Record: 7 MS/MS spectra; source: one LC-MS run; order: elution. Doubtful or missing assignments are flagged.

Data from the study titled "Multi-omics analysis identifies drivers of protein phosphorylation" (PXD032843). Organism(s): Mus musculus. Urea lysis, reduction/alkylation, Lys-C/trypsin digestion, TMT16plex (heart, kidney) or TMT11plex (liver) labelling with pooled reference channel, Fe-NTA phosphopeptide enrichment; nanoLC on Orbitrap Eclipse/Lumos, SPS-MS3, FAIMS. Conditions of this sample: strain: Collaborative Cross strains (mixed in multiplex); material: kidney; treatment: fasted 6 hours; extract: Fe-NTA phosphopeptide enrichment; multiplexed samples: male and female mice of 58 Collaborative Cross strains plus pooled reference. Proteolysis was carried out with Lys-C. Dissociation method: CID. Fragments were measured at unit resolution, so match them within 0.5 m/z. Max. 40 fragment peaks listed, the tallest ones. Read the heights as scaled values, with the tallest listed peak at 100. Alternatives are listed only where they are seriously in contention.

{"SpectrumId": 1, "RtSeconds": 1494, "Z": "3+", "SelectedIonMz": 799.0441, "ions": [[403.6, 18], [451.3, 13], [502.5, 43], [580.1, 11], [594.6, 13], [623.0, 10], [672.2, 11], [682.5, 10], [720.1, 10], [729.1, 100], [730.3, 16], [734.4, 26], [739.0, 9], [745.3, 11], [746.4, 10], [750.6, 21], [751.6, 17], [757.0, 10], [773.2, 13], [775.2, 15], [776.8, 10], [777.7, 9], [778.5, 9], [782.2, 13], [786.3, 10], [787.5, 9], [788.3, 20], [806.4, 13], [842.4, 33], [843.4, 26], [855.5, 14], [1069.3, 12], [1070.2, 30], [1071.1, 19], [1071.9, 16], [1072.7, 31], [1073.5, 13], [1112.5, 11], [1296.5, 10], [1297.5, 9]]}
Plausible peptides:
1) (tmtpro)-TSST(ph)NEDEDLNPEQK(tmtpro) (prob. 25%)
2) (tmtpro)-TSS(ph)TNEDEDLNPEQK(tmtpro) (prob. 20%)
3) (tmtpro)-TS(ph)STNEDEDLNPEQK(tmtpro) (prob. 20%)
4) (tmtpro)-T(ph)SSTNEDEDLNPEQK(tmtpro) (prob. 10%)
The peaks do not settle the modification site.
Precursor neutral mass: 2394.110 Da
Identified fragments (first sequence): 451.3 -> y1, 682.5 -> b9++, 739.0 -> b10++

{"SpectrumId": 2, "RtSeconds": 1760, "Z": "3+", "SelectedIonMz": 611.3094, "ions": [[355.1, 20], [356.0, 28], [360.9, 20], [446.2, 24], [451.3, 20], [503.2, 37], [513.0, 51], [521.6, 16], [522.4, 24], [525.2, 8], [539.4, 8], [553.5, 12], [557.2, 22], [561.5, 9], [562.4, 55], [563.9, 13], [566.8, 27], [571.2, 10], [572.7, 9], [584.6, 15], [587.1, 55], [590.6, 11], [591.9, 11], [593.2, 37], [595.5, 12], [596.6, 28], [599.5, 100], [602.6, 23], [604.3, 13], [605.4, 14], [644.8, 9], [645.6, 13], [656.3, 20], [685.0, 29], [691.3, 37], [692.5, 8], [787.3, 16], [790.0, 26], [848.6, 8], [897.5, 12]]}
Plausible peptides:
1) (tmtpro)-ATSPS(ph)TLVSTGPSSR (prob. 40%)
2) (tmtpro)-ATSPST(ph)LVSTGPSSR (prob. 25%)
3) (tmtpro)-ATS(ph)PSTLVSTGPSSR (prob. 20%)
The peaks do not settle the modification site.
Precursor neutral mass: 1830.906 Da
Identified fragments (first sequence): 446.2 -> y4, 503.2 -> y5, 513.0 -> b7-H2O++, 522.4 -> b8-H3PO4++, 562.4 -> b8-H2O++, 571.2 -> b8++, 604.3 -> y6, 605.4 -> prec-H2O+++, 644.8 -> b11-H3PO4++, 656.3 -> b10-H2O++, 685.0 -> b11-H2O++, 691.3 -> y7, 692.5 -> y7 isotope

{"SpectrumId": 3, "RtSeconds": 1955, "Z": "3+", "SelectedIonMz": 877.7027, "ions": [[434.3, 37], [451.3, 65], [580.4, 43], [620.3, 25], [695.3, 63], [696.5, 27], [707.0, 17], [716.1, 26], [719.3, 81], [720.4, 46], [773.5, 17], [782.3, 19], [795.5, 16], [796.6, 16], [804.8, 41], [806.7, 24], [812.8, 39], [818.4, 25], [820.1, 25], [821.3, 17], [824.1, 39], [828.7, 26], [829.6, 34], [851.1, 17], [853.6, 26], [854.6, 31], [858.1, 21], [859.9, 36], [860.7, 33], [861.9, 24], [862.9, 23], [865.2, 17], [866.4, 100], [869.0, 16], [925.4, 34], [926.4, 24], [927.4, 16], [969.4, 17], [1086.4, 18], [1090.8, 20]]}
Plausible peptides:
1) (tmtpro)-EWVC(triox)DTDNDC(cam)SDGSDEK(tmtpro) (prob. 85%)
Elemental formula: C92[13C]14H161N23[15N]4O46S2 | Calculated mass: 2630.0882 Da | Precursor neutral mass: 2630.086 Da
Identified fragments: 434.3 -> b1, 451.3 -> y1, 580.4 -> y2, 620.3 -> b2, 695.3 -> y3, 696.5 -> y3 isotope, 707.0 -> b9-H2O++ or y10-H2O++, 716.1 -> y10++ or b9++, 719.3 -> b3, 720.4 -> b3 isotope, 773.5 -> y11++, 782.3 -> y4, 824.1 -> y12++, 925.4 -> b13++, 1086.4 -> b6

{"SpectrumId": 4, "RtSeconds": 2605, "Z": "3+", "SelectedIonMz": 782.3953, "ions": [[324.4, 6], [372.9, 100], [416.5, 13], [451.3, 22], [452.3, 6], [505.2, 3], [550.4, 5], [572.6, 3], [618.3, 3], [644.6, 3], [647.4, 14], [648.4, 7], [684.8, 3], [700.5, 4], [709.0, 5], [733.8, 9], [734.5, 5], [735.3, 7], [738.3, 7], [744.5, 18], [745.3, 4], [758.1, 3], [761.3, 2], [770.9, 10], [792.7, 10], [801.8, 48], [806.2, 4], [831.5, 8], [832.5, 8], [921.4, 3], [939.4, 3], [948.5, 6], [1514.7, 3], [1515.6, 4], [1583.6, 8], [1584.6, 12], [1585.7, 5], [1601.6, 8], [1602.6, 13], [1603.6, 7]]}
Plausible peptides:
1) (tmtpro)-AELGMNDS(ph)PSQSPPVK(tmtpro) (prob. 95%)
Elemental formula: C85[13C]14H164N21[15N]4O35PS | Calculated mass: 2344.1631 Da | Precursor neutral mass: 2344.164 Da | Cleavage: one end was not made by the enzyme
Identified fragments: 324.4 -> y3++, 372.9 -> y4++, 416.5 -> y5++, 451.3 -> y1, 452.3 -> y1 isotope, 505.2 -> b2, 550.4 -> y2, 572.6 -> y8++, 618.3 -> b3, 647.4 -> y3 or a4, 684.8 -> b10-H2O++, 709.0 -> b11-H3PO4++, 744.5 -> y4, 745.3 -> y4 isotope, 761.3 -> y11-H2O++, 792.7 -> b12-H2O++ or b12-NH3++, 801.8 -> b12++, 831.5 -> y5, 1514.7 -> b11, 1583.6 -> b12-H2O, 1584.6 -> b12-NH3, 1585.7 -> b12-NH3 isotope, 1601.6 -> b12

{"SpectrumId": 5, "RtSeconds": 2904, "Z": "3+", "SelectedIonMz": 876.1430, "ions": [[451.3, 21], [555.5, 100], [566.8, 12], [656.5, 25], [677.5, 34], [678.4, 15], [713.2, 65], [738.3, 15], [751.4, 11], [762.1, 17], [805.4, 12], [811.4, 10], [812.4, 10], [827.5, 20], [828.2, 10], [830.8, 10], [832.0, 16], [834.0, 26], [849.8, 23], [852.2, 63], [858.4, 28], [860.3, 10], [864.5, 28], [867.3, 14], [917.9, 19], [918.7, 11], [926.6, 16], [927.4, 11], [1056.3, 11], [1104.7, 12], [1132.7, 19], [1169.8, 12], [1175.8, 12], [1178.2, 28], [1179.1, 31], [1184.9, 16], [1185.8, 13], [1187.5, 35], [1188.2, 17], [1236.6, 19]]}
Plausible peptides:
1) (tmtpro)-LTSS(ph)SLNDISDK(tmtpro)PEK(tmtpro) (prob. 35%)
2) (tmtpro)-LTS(ph)SSLNDISDK(tmtpro)PEK(tmtpro) (prob. 30%)
3) (tmtpro)-LT(ph)SSSLNDISDK(tmtpro)PEK(tmtpro) (prob. 20%)
4) (tmtpro)-LTSSS(ph)LNDISDK(tmtpro)PEK(tmtpro) (prob. 15%)
The peaks do not settle the modification site.
Precursor neutral mass: 2625.407 Da
Identified fragments (first sequence): 451.3 -> y1, 555.5 -> y4++, 656.5 -> y6++, 677.5 -> y3, 678.4 -> y3 isotope, 713.2 -> y7++, 827.5 -> y9++, 860.3 -> b5, 926.6 -> b12-H3PO4++, 1056.3 -> y14-H3PO4++

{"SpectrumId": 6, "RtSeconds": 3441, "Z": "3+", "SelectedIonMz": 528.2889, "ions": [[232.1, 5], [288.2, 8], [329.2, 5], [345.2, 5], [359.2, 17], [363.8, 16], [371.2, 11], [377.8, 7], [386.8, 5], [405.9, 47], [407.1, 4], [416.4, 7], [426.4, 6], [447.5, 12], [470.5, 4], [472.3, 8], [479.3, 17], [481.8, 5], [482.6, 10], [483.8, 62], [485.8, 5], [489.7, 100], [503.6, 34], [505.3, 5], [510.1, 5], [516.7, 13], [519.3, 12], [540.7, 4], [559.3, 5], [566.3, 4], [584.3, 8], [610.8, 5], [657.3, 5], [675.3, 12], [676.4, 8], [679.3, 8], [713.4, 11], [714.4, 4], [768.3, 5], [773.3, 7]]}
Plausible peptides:
1) (tmtpro)-LSST(ph)PPLSALGR (prob. 50%)
2) (tmtpro)-LSS(ph)TPPLSALGR (prob. 35%)
3) (tmtpro)-LS(ph)STPPLSALGR (prob. 10%)
The peaks do not settle the modification site.
Precursor neutral mass: 1581.845 Da
Identified fragments (first sequence): 232.1 -> y2, 345.2 -> y3, 405.9 -> y8++, 416.4 -> y4, 447.5 -> y9-H3PO4++, 505.3 -> b2, 584.3 -> b8++, 713.4 -> y7, 714.4 -> y7 isotope, 773.3 -> b4

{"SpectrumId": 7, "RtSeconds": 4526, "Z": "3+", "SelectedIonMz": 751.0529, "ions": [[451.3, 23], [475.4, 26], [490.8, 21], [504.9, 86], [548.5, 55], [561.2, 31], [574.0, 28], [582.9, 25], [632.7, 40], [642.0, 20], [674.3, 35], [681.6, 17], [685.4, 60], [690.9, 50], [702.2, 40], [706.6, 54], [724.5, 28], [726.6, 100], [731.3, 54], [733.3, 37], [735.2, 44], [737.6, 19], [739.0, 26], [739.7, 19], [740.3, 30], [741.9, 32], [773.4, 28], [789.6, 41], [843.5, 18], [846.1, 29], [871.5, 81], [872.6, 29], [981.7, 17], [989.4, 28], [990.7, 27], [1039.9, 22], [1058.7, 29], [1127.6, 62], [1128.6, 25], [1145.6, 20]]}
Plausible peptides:
1) (tmtpro)-VAPLWHSS(ph)SEVLSLADR (prob. 80%)
2) (tmtpro)-VAPLWHSSS(ph)EVLSLADR (prob. 10%)
3) (tmtpro)-VAPLWHS(ph)SSEVLSLADR (prob. 5%)
The peaks do not settle the modification site.
Precursor neutral mass: 2250.137 Da
Identified fragments (first sequence): 504.9 -> b6++, 548.5 -> b7++, 561.2 -> y5, 582.9 -> b8-H3PO4++, 642.0 -> y12-H3PO4++, 674.3 -> y6, 685.4 -> b4, 690.9 -> y12++ or b10-H3PO4++, 739.7 -> b10++, 773.4 -> y7, 789.6 -> b11++, 843.5 -> a5, 846.1 -> b12++, 871.5 -> b5, 872.6 -> b5 isotope, 981.7 -> b15++, 989.4 -> y9